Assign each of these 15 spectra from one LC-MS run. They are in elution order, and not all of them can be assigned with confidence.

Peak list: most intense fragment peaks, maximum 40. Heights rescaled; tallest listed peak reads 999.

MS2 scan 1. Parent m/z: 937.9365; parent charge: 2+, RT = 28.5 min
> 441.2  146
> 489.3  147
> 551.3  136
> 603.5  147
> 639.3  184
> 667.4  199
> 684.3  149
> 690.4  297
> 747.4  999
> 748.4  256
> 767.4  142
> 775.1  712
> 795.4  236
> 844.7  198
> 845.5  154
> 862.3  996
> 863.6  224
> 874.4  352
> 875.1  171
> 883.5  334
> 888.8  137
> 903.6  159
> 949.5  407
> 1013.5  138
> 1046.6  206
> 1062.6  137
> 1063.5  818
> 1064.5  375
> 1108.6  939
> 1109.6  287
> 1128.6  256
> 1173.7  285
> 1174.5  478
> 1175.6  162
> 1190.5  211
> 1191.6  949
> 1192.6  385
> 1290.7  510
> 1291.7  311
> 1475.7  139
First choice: VGENGQVQNSN(deam)GSNSNLR (very high)
Matched peaks:
  489.3 y4
  603.5 y5
  667.4 b7-NH3
  684.3 b7
  690.4 y6
  747.4 y7
  748.4 y7 isotope
  795.4 b8-NH3 or y15++
  862.3 y8
  888.8 y17++
  949.5 y9
  1013.5 b10
  1046.6 y10-NH3
  1063.5 y10
  1064.5 y10 isotope
  1128.6 b11
  1191.6 y11
  1192.6 y11 isotope
  1290.7 y12
  1291.7 y12 isotope
  1475.7 y14

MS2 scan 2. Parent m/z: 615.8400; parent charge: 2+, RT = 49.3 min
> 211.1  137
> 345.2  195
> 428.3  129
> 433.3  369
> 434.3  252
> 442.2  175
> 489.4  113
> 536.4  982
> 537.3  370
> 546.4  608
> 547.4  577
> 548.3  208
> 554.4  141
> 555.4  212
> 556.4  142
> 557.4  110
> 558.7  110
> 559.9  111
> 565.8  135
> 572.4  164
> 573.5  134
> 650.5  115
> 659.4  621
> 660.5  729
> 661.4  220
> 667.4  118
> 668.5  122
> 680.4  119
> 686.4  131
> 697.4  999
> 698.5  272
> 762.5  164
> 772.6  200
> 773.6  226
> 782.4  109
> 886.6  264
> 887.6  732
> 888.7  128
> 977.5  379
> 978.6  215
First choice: TN(deam)QNLILAQSK (high); alternatively TNQ(deam)NLILAQSK (very low); alternatively TNQN(deam)LILAQSK (very low)
Matched peaks for the first candidate:
  345.2 b3
  433.3 y4
  442.2 b4-NH3
  546.4 y5
  554.4 b5-H2O
  555.4 b5-NH3
  572.4 b5
  659.4 y6
  667.4 b6-H2O
  668.5 b6-NH3
  772.6 y7
  886.6 y8

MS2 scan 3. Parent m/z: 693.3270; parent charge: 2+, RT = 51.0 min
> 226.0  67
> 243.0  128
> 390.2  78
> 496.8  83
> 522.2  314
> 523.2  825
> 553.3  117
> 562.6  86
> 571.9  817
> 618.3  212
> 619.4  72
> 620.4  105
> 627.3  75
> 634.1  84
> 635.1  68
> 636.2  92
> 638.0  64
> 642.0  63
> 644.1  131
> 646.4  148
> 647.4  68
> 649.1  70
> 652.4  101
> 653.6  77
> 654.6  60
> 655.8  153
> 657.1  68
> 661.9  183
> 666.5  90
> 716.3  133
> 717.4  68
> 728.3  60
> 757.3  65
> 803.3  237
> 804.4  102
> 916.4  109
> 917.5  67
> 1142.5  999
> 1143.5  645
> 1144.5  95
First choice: NQPELSYYGTGR as its M+1 isotope (very high)
Matched peaks:
  226.0 b2-NH3
  243.0 b2
  390.2 y4
  523.2 y9++
  553.3 y5
  571.9 y10++
  716.3 y6
  717.4 y6 isotope
  803.3 y7
  804.4 y7 isotope
  916.4 y8
  917.5 y8 isotope
  1142.5 y10
  1143.5 y10 isotope

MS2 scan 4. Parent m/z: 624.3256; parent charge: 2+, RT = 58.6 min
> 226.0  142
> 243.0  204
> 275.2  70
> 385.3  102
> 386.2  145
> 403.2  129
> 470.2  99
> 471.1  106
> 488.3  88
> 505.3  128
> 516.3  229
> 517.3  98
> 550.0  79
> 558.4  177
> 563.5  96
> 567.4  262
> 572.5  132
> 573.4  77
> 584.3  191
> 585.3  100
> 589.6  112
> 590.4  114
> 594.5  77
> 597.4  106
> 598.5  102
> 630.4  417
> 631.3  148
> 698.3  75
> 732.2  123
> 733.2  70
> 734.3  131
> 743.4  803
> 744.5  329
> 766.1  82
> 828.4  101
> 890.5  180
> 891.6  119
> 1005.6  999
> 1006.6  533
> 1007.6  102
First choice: NQN(deam)FINLQQK (very high)
Matched peaks:
  226.0 b2-NH3
  243.0 b2
  275.2 y2
  386.2 y3-NH3
  403.2 y3
  488.3 b4-NH3
  505.3 b4
  516.3 y4
  517.3 y4 isotope
  567.4 y9++
  630.4 y5
  631.3 y5 isotope
  732.2 b6
  733.2 b6 isotope
  743.4 y6
  744.5 y6 isotope
  828.4 b7-NH3
  890.5 y7
  891.6 y7 isotope
  1005.6 y8
  1006.6 y8 isotope

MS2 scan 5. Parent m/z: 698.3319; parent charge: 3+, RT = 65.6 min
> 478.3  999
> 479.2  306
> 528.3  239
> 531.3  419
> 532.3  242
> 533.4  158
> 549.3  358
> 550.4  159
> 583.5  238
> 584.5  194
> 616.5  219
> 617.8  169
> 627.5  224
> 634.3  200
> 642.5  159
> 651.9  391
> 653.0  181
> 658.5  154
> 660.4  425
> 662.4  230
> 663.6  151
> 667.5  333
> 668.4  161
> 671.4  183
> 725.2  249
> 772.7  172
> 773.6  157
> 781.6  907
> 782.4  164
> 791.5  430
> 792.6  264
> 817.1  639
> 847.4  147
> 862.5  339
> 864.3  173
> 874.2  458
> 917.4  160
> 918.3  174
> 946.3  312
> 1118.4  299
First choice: N(deam)SGSNALNDDELALEAPPHK (low); alternatively NSGSN(deam)ALNDDELALEAPPHK (very low); alternatively NSGSNALN(deam)DDELALEAPPHK (very low)
Matched peaks for the first candidate:
  478.3 y4
  479.2 y4 isotope
  531.3 y5-H2O
  549.3 y5
  550.4 y5 isotope
  616.5 b12++
  651.9 b13++
  725.2 y13++
  781.6 y14++
  791.5 y7
  792.6 y7 isotope
  817.1 y15++
  862.5 y8
  874.2 y16++ or b9
  917.4 y17++
  946.3 y18++
  1118.4 b11

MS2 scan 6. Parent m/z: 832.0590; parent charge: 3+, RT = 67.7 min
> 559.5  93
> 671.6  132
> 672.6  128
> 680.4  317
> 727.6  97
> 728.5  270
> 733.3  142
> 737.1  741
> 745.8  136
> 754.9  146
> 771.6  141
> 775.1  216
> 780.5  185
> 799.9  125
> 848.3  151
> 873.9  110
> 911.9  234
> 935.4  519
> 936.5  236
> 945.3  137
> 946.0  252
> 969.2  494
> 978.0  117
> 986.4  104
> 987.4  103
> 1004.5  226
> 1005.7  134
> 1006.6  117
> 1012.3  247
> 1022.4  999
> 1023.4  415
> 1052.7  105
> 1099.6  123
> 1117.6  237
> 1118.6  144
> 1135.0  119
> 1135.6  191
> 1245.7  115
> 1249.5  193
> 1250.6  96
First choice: KLQEFENN(deam)LQNLSSDNDLEDK (low); alternatively KLQEFEN(deam)NLQNLSSDNDLEDK (very low); alternatively KLQ(deam)EFENNLQNLSSDNDLEDK (very low)
Matched peaks for the first candidate:
  680.4 b11++
  733.3 y6
  737.1 b12++
  745.8 y13++
  780.5 b13++
  848.3 y7
  935.4 y8
  936.5 y8 isotope
  1004.5 b8
  1005.7 b8 isotope
  1022.4 y9
  1023.4 y9 isotope
  1052.7 b18++
  1099.6 b9-H2O
  1117.6 b9
  1118.6 b9 isotope
  1135.6 y10
  1245.7 b10
  1249.5 y11
  1250.6 y11 isotope

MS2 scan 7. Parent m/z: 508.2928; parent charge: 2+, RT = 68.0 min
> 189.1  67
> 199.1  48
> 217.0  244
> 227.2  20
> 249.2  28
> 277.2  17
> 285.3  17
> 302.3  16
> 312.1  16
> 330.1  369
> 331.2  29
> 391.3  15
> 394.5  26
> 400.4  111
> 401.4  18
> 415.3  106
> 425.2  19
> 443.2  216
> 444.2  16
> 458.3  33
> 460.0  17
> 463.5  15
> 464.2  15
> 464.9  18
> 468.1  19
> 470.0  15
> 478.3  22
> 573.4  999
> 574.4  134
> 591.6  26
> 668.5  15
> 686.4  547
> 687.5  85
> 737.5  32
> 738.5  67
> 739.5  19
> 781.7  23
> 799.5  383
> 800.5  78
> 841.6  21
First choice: SELIN(deam)GLIR (very high)
Matched peaks:
  189.1 a2
  199.1 b2-H2O
  217.0 b2
  330.1 b3
  400.4 y7++
  415.3 a4
  443.2 b4
  444.2 b4 isotope
  458.3 y4
  573.4 y5
  574.4 y5 isotope
  686.4 y6
  687.5 y6 isotope
  799.5 y7
  800.5 y7 isotope
  841.6 b8

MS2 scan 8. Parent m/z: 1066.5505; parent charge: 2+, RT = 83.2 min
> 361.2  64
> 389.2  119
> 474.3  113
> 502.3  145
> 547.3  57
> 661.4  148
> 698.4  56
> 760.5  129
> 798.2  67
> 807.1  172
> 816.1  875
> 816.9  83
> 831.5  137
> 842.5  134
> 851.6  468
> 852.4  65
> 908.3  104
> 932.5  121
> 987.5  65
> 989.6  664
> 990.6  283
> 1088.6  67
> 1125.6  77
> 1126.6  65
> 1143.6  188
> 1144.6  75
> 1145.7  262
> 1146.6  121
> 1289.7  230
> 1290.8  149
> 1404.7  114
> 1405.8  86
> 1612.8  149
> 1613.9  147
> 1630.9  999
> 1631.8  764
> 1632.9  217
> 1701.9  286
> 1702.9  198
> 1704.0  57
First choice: GFIIAPEN(deam)GSGVGTAVNTIADK (high)
Matched peaks:
  474.3 a5
  502.3 b5
  547.3 y5
  661.4 y6
  760.5 y7
  807.1 y17-H2O++
  816.1 y17++
  831.5 y8
  842.5 y18-H2O++
  851.6 y18++
  908.3 y19++
  932.5 y9
  987.5 b10
  989.6 y10
  990.6 y10 isotope
  1088.6 y11
  1125.6 b12-H2O
  1143.6 b12
  1144.6 b12 isotope
  1145.7 y12
  1146.6 y12 isotope
  1289.7 y14
  1290.8 y14 isotope
  1404.7 y15
  1405.8 y15 isotope
  1612.8 y17-H2O
  1613.9 y17-H2O isotope
  1630.9 y17
  1631.8 y17 isotope
  1701.9 y18
  1702.9 y18 isotope

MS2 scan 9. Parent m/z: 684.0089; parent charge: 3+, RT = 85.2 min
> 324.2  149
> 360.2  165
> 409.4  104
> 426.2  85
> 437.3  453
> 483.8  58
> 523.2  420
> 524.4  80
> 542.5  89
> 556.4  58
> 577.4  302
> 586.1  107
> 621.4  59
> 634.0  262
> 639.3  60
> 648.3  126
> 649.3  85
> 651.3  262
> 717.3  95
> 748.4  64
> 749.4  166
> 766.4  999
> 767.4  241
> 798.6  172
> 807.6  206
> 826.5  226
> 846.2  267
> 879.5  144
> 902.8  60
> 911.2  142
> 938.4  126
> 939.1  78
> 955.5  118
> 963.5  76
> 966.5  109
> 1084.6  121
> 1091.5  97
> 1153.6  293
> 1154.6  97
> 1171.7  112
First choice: PILIPEYEESLDQYNAR (very high)
Matched peaks:
  324.2 b3
  360.2 y3
  437.3 b4
  483.8 y8++
  523.2 y4
  524.4 y4 isotope
  577.4 b10-H2O++
  634.0 b11-H2O++
  651.3 y5
  748.4 y6-H2O
  749.4 y6-NH3
  766.4 y6
  767.4 y6 isotope
  798.6 y13-H2O++ or a7
  807.6 y13++
  826.5 b7
  846.2 b14++
  879.5 y7
  902.8 b15++
  938.4 b16++
  955.5 b8
  966.5 y8
  1084.6 b9
  1153.6 b10-H2O
  1154.6 b10-H2O isotope
  1171.7 b10

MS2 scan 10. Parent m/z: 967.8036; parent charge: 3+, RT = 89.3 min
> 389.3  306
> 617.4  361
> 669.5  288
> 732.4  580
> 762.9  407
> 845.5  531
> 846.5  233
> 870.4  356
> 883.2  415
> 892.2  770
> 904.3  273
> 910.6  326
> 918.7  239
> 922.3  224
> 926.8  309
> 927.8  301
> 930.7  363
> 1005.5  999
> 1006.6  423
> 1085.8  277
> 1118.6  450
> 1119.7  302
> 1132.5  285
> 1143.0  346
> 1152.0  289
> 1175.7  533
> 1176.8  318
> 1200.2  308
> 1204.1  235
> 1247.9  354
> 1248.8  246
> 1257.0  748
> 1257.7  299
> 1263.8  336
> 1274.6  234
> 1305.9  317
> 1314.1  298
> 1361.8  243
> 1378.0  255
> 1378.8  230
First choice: SLAHPDLNN(deam)STIYLNELC(cam)LDDLNQK (very low); alternatively SLAHPDLNNSTIYLN(deam)ELC(cam)LDDLNQK (very low); alternatively SLAHPDLN(deam)NSTIYLNELC(cam)LDDLNQK (very low)
Matched peaks for the first candidate:
  389.3 y3
  617.4 y5
  732.4 y6
  845.5 y7
  846.5 y7 isotope
  926.8 y15++
  1005.5 y8
  1006.6 y8 isotope
  1085.8 b19++
  1118.6 y9
  1119.7 y9 isotope
  1132.5 y19-NH3++ or y19-H2O++
  1143.0 b20++
  1257.0 b22++
  1314.1 b23++
  1361.8 y11
  1378.0 b24++

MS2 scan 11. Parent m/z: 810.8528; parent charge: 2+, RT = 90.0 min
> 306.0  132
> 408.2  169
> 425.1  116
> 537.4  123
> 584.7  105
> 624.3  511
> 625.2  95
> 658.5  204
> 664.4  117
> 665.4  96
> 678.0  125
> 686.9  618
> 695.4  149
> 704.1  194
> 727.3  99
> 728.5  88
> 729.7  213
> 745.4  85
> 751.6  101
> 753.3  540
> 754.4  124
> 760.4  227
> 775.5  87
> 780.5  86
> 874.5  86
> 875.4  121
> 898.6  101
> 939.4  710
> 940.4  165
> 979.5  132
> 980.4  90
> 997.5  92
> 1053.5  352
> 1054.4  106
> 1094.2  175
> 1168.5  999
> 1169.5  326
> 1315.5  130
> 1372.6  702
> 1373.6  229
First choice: TFGFN(deam)NWESEFNK (moderate); alternatively TFGFNN(deam)WESEFNK (very low)
Matched peaks for the first candidate:
  306.0 b3
  408.2 y3
  537.4 y4
  584.7 y9++
  624.3 y5
  625.2 y5 isotope
  658.5 y10++
  678.0 y11-H2O++
  686.9 y11++
  753.3 y6
  754.4 y6 isotope
  760.4 y12++
  939.4 y7
  940.4 y7 isotope
  997.5 b8
  1053.5 y8
  1054.4 y8 isotope
  1168.5 y9
  1169.5 y9 isotope
  1315.5 y10
  1372.6 y11
  1373.6 y11 isotope

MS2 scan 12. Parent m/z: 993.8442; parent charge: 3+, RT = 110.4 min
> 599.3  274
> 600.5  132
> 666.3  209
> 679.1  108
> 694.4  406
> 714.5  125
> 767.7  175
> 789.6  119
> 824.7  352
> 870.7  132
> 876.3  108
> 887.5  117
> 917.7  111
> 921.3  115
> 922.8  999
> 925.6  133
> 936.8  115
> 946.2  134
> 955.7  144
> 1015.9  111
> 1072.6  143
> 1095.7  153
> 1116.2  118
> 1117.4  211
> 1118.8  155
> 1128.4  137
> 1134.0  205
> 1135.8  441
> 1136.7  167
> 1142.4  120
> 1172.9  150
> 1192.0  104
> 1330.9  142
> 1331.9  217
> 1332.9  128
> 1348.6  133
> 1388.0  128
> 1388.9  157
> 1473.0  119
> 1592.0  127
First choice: ASLSLYNSLGEPVFLGPDYQLDPVLDR as its M+1 isotope (moderate); alternatively ASLSLYNSLGEPVFLGPDYQ(deam)LDPVLDR (very low)
Matched peaks for the first candidate:
  666.3 y11++ or b13++
  694.4 y12++
  714.5 y6
  824.7 y14++
  922.8 y16++
  955.7 y8
  1015.9 y18++
  1118.8 y9
  1135.8 b11
  1136.7 b11 isotope
  1172.9 y21++
  1330.9 y11
  1331.9 b13
  1332.9 b13 isotope
  1388.0 y12
  1592.0 b15

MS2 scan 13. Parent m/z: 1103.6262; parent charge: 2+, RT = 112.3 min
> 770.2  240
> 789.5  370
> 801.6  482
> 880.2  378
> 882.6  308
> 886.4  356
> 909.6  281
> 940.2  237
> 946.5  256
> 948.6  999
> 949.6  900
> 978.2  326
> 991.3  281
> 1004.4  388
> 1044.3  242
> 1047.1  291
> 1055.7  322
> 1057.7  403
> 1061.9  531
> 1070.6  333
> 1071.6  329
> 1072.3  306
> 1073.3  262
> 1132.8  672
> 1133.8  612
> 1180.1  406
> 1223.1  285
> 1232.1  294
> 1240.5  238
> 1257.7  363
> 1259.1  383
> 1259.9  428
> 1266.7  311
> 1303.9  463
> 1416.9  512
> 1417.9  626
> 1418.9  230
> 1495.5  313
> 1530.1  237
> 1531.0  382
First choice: VYTAQIINGLAIFEINGLQK as its M+1 isotope (high)
Matched peaks:
  789.5 b7
  801.6 y7
  948.6 y8
  1061.9 y9
  1132.8 y10
  1257.7 b12
  1416.9 y13
  1530.1 y14

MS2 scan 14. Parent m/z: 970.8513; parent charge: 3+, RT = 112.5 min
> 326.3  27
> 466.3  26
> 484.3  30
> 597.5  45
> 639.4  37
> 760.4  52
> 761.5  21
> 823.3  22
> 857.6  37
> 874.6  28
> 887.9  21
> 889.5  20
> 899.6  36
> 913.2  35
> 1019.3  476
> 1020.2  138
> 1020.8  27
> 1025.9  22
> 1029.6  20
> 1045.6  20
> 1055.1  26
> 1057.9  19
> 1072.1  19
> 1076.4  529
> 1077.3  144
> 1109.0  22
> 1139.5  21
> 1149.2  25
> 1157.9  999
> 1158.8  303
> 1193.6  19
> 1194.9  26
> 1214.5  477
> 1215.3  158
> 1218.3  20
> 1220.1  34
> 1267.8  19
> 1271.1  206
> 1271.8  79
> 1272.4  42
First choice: AADILLYNPDFVTVGADQLQHLELVR (low)
Matched peaks:
  466.3 b5-H2O
  484.3 b5
  597.5 b6
  760.4 b7
  761.5 b7 isotope
  857.6 b8-NH3
  874.6 b8
  913.2 y16++
  1019.3 y18++
  1076.4 y19++
  1157.9 y20++
  1214.5 y21++
  1271.1 y22++

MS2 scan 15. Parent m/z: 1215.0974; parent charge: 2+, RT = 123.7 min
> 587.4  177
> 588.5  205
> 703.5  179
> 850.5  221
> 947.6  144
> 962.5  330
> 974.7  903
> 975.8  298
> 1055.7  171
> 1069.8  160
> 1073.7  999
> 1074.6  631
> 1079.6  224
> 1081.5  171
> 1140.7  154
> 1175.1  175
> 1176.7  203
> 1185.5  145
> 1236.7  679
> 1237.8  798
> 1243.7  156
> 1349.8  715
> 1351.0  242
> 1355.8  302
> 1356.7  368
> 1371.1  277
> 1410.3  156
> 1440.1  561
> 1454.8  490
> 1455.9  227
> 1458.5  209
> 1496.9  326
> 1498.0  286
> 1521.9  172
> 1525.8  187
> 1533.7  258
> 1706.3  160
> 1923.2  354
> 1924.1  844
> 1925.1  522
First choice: YDNIPEEAFLYVGTIDQALEK as its M+1 isotope (moderate); alternatively YDN(deam)IPEEAFLYVGTIDQALEK (very low)
Matched peaks for the first candidate:
  588.5 y5
  703.5 y6
  974.7 y9
  975.8 y9 isotope
  1055.7 y10-H2O
  1073.7 y10
  1074.6 y10 isotope
  1079.6 b9
  1236.7 y11
  1349.8 y12
  1351.0 y12 isotope
  1355.8 b11
  1454.8 b12
  1455.9 b12 isotope
  1496.9 y13
  1498.0 y13 isotope
  1923.2 y17

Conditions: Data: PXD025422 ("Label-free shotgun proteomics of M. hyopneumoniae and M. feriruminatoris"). Organisms in this study: Mesomycoplasma hyopneumoniae 232 and Mycoplasma feriruminatoris. Experimental condition: strain: 232; material: cells; medium: Hayflick medium without glucose with 0.5% sodium pyruvate; time: 48 h growth. Proteolysis was carried out with trypsin. MS2 spectra: CID, acquired on LTQ Orbitrap Velos. Fragment m/z values are accurate only to about 0.5.